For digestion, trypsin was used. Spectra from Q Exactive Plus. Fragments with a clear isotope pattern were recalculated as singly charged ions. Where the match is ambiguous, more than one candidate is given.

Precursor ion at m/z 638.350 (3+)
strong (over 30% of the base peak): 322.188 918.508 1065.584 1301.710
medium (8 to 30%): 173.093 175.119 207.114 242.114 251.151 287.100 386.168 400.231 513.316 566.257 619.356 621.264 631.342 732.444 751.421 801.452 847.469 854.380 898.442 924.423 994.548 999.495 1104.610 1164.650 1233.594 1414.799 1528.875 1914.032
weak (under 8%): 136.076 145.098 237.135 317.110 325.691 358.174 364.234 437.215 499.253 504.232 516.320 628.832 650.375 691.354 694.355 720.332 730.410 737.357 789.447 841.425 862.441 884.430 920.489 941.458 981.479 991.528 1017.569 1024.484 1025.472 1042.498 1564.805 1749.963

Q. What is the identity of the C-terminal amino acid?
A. Arginine [R].

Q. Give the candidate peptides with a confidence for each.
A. DGNVIIHVASGVTHIGPAR - 99%

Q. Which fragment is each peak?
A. 175.119 y1; 400.231 y4; 513.316 y5; 650.375 y6; 325.691 y6²⁺; 751.421 y7; 994.548 y10; 1065.584 y11; 1164.650 y12; 1301.710 y13; 1414.799 y14; 287.100 b3; 386.168 b4; 499.253 b5; 358.174 a4; 364.234 internal-IIH

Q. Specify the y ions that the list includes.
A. y1, y4, y5, y6, y7, y10, y11, y12, y13 and y14.